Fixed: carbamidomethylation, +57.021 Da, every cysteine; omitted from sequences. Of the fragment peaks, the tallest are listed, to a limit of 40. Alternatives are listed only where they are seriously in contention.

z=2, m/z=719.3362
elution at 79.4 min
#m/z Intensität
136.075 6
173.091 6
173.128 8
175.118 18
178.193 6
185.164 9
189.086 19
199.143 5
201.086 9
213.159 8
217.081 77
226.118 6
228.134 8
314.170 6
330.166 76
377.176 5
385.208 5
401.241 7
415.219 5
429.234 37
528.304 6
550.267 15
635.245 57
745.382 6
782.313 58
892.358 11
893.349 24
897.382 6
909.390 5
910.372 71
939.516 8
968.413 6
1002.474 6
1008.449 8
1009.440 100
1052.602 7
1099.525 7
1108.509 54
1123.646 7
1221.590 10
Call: no peptide assigned

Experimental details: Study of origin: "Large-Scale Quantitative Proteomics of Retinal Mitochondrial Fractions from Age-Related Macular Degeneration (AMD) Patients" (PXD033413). Organism(s): Homo sapiens. Recorded for this sample: material: retinal pigment epithelium, organelle-enriched fraction; clinical group: early AMD (Minnesota Grading System stage 2). The enzyme used for digestion was trypsin. Analysis was carried out on Orbitrap Fusion Lumos.